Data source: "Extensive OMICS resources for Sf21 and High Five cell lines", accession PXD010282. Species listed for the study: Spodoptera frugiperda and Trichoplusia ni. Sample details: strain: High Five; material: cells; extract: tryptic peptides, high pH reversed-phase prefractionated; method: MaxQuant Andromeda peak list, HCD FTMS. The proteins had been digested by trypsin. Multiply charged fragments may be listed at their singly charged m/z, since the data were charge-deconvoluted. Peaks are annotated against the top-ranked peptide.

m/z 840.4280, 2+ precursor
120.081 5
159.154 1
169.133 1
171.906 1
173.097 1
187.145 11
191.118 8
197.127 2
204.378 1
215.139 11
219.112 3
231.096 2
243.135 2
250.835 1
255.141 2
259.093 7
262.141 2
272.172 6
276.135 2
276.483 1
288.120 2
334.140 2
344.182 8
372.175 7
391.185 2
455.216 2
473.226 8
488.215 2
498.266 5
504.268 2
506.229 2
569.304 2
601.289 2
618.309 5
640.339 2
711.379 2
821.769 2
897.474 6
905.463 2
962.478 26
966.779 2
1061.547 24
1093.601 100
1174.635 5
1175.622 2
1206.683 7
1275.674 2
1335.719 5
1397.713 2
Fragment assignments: {"262.14": "y2", "391.19": "y3", "504.27": "y4", "618.31": "y5", "905.46": "y8", "962.48": "y9", "1061.55": "y10", "1174.64": "y11", "1275.67": "y12", "219.11": "b2", "276.14": "b3", "506.23": "b5", "473.23": "y9-NH3²⁺", "488.22": "b5-H2O", "601.29": "b6-H2O", "191.12": "a2", "288.12": "internal-GET", "334.14": "internal-FGE", "344.18": "internal-ETI", "120.08": "imm F"}
Assignment: AFGETIVGSTVNIEDK (confidence 99%)
PTMs: none | Theoretical neutral mass: 1678.8414 Da | Mass error: +0.0 ppm | Cleavages seen: 11 of 15 | Precursor neutral mass: 1678.841 Da